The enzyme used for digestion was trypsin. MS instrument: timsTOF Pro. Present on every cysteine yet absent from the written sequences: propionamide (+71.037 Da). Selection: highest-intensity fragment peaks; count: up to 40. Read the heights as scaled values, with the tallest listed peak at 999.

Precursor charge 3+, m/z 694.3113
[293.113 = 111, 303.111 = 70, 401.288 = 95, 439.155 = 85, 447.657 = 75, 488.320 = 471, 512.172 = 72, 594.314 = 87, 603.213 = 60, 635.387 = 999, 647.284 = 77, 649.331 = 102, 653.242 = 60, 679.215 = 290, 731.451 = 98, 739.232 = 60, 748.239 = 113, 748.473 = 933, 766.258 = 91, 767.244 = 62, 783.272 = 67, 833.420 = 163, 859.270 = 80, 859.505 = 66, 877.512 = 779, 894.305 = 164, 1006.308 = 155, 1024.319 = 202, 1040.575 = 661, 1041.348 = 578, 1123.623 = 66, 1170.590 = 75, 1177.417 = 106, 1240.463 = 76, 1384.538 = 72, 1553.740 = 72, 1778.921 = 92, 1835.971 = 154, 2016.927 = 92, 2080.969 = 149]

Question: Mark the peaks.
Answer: 293.113 YE internal | 303.111 b2 | 401.288 y3 | 488.320 y4 | 594.314 y9^2+ | 635.387 y5 | 649.331 y10-H2O^2+ | 679.215 b5 | 731.451 y6-NH3 | 748.239 b6-H2O | 748.473 y6 | 766.258 b6 | 859.505 y7-H2O | 877.512 y7 | 894.305 b7 | 1024.319 b8-NH3 | 1040.575 y8 | 1041.348 b8 | 1170.590 y9-NH3

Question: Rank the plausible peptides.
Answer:
#1 CQCSDSQM(ox)YEIFSIIR (confidence 99%)

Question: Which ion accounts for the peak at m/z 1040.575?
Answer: Peak m/z 1040.575 -> y8: the last 8 residues (YEIFSIIR), charge 1+.